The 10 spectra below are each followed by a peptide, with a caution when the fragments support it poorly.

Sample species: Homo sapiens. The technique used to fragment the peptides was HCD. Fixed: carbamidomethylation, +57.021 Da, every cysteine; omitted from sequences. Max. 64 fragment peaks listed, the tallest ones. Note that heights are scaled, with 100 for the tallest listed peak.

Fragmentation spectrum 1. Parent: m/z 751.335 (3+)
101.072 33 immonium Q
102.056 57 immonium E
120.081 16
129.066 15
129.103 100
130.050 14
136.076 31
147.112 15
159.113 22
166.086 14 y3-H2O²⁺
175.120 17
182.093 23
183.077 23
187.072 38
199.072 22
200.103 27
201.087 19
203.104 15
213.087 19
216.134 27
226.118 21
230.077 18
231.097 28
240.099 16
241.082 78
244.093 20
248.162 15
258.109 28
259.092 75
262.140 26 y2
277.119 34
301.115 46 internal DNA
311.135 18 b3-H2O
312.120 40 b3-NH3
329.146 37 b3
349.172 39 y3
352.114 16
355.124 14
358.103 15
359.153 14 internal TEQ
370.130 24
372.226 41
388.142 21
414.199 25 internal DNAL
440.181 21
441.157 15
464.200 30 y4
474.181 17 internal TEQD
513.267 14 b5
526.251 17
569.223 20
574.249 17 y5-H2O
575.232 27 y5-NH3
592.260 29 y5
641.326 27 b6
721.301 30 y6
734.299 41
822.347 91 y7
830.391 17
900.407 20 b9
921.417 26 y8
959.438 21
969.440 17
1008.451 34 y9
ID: VDNALQSGN[Deamidated]SQESVTEQDSKD
Conf.: 90%
Alternative assignments: VDNALQSGNSQ[Deamidated]ESVTEQDSKD (5%)
Mods: deamidation on N9; Chemical formula: C88H142N26O43; Calculated monoisotopic mass: 2250.9724 Da

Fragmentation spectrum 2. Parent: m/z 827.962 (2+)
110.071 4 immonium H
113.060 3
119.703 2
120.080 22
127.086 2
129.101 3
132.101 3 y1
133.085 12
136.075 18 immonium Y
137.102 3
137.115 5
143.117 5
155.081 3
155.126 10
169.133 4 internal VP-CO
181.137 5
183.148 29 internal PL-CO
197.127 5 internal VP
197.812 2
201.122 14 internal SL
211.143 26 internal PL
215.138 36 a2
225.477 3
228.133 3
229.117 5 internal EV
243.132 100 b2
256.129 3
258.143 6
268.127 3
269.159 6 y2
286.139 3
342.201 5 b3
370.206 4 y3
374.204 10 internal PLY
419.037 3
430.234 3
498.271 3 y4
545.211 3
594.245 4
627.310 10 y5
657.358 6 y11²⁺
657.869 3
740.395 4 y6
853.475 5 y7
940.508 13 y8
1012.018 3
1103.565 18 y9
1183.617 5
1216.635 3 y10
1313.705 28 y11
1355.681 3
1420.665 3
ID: IEVPLYSLLEQTHL
Conf.: 90%
Mods: none; Chemical formula: C77H123N17O23; Calculated monoisotopic mass: 1653.8978 Da; From protein: Heat shock protein 105 kDa (HSPH1, Q92598); Taxon: Homo sapiens

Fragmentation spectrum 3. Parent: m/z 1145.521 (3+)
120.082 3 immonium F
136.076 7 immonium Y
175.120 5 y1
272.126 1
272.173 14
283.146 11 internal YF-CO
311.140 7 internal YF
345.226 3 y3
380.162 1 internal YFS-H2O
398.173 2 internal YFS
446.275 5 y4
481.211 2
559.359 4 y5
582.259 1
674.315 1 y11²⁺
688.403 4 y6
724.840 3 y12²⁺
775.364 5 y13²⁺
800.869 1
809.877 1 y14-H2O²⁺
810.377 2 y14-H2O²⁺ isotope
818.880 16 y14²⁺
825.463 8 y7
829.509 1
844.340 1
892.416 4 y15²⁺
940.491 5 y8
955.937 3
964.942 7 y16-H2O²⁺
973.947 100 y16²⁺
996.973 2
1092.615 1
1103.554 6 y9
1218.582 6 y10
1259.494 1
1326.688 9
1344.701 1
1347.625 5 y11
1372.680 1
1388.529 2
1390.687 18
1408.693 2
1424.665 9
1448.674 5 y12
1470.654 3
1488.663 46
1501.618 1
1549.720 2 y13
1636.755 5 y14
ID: [Carbamyl]-GPTWAGKMYGPGGGKYFSTTEDYDHEITGLR
Conf.: 90%
Mods: carbamylation on the N-terminus; Chemical formula: C153H220N40O49S; Calculated monoisotopic mass: 3433.5674 Da; From protein: Pancreatic adenocarcinoma up-regulated factor (ZG16B, Q96DA0); Taxon: Homo sapiens

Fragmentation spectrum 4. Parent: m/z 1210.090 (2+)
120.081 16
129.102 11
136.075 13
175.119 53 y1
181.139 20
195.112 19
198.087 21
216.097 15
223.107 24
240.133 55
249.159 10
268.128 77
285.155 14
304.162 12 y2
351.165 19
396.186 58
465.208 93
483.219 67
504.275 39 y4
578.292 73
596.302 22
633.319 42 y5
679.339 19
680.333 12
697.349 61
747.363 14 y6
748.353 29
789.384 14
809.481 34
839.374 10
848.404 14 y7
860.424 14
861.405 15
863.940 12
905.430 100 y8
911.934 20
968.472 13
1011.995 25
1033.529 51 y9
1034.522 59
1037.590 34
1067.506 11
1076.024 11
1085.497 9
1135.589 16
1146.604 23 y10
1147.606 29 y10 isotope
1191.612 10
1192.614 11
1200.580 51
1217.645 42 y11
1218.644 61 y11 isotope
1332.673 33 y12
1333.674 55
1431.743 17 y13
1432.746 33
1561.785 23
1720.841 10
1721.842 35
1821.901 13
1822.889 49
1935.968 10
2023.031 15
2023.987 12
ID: [Acetyl]-QVQSLTCEVDALKGTNESLER
Conf.: 99%
Mods: acetylation on the N-terminus; Chemical formula: C99H167N29O39S; Calculated monoisotopic mass: 2418.1697 Da; From protein: Vimentin (VIM, P08670); Taxon: Homo sapiens

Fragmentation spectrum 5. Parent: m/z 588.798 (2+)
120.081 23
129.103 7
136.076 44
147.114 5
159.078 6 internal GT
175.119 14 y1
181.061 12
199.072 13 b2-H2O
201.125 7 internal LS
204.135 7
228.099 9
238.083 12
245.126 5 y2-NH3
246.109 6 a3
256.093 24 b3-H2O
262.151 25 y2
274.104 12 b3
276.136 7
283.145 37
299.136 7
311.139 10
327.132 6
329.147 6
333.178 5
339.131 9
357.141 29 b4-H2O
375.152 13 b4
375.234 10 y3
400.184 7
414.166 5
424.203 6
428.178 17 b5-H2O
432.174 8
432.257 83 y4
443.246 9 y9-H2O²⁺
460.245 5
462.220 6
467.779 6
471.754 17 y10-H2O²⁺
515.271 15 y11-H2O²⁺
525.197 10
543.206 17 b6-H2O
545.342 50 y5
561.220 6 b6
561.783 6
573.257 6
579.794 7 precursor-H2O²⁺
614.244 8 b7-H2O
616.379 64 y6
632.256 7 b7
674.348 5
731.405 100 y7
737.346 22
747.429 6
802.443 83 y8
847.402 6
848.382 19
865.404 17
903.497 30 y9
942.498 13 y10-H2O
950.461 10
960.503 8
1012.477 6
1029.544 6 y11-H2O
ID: [Acetyl]-SSGTADALGLSR
Conf.: 99%
Mods: acetylation on the N-terminus; Chemical formula: C47H81N15O20; Calculated monoisotopic mass: 1175.5782 Da; From protein: PRKCA-binding protein (PICK1, Q9NRD5); Taxon: Homo sapiens

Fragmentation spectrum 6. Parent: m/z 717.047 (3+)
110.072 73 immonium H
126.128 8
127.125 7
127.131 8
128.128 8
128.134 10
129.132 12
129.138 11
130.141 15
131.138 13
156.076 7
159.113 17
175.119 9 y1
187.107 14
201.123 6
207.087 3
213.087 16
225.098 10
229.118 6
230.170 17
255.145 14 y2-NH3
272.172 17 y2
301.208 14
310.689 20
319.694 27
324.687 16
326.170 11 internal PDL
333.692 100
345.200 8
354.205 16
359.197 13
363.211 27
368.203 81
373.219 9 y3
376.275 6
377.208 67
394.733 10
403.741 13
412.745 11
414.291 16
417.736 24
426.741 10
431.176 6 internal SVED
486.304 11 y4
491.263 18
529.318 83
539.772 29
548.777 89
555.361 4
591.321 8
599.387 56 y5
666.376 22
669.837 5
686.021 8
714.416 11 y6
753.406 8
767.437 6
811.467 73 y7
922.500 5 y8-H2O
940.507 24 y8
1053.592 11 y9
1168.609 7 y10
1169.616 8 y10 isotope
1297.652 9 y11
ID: TKALNHSVEDIEPDLLTPR isolated at M+1
Conf.: 55%
Alternative assignments: TKALN[Deamidated]HSVEDIEPDLLTPR (35%)
From protein: Zinc finger CCCH domain-containing protein 7A (ZC3H7A, Q8IWR0); Taxon: Homo sapiens

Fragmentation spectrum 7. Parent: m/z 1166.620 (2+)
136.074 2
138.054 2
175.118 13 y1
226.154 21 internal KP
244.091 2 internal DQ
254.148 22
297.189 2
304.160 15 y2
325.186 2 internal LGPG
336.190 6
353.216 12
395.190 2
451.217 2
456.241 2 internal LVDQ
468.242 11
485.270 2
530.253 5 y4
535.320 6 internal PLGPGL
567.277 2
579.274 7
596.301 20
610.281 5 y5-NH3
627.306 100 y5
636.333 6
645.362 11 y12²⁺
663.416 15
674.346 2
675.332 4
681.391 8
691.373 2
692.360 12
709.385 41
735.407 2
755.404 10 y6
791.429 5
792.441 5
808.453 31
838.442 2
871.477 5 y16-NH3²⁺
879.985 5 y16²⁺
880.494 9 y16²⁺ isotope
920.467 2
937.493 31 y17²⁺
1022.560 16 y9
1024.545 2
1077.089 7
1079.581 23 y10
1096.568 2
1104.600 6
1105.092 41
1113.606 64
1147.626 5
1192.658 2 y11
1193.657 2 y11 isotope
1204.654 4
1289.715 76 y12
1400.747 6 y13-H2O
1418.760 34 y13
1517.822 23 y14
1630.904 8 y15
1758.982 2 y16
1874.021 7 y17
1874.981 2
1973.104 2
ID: [Acetyl]-M[Oxidation]GLVDQLVEPLGPGLKPPEER
Conf.: 99%
Mods: acetylation on the N-terminus and oxidation on M1; Chemical formula: C103H170N26O33S; Calculated monoisotopic mass: 2331.2144 Da; From protein: Trifunctional enzyme subunit alpha, mitochondrial (HADHA, P40939); Taxon: Homo sapiens

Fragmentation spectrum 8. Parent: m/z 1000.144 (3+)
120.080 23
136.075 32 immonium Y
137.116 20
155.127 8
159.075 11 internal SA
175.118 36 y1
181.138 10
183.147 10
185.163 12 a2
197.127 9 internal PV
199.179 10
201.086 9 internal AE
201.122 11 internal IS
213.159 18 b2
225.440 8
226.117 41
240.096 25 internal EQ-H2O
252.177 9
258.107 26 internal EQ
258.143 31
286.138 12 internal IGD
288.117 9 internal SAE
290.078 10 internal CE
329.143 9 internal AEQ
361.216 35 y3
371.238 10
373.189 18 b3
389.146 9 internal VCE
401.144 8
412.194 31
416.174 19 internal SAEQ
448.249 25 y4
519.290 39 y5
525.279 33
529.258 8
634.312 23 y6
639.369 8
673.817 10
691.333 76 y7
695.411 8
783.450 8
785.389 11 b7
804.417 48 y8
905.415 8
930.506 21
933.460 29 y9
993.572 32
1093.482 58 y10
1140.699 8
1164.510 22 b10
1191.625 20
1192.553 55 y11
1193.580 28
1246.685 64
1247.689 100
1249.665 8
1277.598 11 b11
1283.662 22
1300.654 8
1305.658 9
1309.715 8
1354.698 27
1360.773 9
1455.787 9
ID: VLCSPVESEYISAEQIVCEIGDASSVR isolated at M+1
Conf.: 90%
Mods: only the fixed ones; Chemical formula: C126H205N33O47S2; Calculated monoisotopic mass: 2996.4107 Da; From protein: Plexin-A1 (PLXNA1, Q9UIW2); Taxon: Homo sapiens

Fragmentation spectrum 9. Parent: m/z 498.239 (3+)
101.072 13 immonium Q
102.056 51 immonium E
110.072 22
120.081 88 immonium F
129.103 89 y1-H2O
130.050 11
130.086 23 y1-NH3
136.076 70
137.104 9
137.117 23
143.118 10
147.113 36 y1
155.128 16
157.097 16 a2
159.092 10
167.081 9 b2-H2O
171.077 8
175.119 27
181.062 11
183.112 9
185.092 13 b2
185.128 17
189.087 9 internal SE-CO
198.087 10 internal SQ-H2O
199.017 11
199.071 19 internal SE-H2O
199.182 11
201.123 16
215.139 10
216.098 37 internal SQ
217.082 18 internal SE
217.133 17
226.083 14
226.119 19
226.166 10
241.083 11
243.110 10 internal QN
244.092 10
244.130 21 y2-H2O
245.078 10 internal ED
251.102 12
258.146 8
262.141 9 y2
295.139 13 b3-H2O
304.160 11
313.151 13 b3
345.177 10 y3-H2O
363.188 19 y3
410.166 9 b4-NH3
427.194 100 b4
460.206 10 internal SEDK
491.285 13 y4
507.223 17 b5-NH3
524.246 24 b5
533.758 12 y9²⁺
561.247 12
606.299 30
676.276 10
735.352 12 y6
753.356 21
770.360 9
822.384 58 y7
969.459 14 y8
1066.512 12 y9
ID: PSQNPFSEDKTDK
Conf.: 99%
Mods: none; Chemical formula: C63H97N17O25; Calculated monoisotopic mass: 1491.6842 Da; From protein: Tax1-binding protein 3 (TAX1BP3, O14907); Taxon: Homo sapiens

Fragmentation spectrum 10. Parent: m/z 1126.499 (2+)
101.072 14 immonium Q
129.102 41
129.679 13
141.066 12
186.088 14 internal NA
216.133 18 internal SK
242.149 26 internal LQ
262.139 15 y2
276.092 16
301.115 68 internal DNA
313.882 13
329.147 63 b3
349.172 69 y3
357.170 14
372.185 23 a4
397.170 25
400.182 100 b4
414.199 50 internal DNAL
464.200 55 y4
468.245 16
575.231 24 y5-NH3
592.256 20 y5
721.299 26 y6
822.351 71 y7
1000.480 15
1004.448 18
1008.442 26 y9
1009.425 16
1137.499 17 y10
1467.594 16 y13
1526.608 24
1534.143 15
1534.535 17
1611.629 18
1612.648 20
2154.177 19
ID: VDNALQSGN[Deamidated]SQESVTEQDSKD
Conf.: 50%
Alternative assignments: VDNALQSGNSQ[Deamidated]ESVTEQDSKD (35%); VDNALQ[Deamidated]SGNSQESVTEQDSKD (15%)